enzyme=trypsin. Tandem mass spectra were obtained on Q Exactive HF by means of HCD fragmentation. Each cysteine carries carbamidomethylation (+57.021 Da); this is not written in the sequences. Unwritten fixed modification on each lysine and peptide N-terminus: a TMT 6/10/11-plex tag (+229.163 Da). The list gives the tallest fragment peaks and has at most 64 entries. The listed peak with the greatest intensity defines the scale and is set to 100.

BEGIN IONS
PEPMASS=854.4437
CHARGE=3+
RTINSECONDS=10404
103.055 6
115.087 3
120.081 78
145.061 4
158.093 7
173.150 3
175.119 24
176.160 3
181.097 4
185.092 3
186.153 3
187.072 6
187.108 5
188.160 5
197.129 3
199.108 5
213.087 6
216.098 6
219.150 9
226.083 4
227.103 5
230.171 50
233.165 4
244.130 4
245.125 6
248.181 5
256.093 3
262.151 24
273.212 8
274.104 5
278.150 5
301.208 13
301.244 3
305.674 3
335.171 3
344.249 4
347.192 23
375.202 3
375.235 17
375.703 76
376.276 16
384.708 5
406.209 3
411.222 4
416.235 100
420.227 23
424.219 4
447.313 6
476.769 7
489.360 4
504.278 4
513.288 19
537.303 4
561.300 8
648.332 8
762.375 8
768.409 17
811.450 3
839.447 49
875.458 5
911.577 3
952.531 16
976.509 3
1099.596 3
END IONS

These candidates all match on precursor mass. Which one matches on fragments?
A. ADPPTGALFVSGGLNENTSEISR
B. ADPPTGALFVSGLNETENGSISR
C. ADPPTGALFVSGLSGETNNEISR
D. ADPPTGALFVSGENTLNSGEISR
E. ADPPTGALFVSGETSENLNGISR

D, which is ADPPTGALFVSGENTLNSGEISR.

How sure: 99%
Matched peaks: 416.235: b2; 120.081: imm. F; 230.171: intact tag; 839.447: b7; 175.119: y1; 262.151: y2; 513.288: b3; 768.409: b6; 375.235: y3; 952.531: b8; 301.208: b1; 561.300: y5; 273.212: a1; 762.375: y7; 648.332: y6; 158.093: y1-NH3; 216.098: int NT; 213.087: int DP; 187.072: int GE; 245.125: y2-NH3; 187.108: int VS; 875.458: y8; 199.108: int PT; 274.104: int SGE; 181.097: int PT-H2O; 537.303: int PPTGAL; 244.130: y4-NH3^2+; 424.219: int PPTGA; 504.278: y4; 145.061: int SG; 976.509: y9; 811.450: a7; 256.093: int SGE-H2O; 1099.596: b9; 185.092: int DP-CO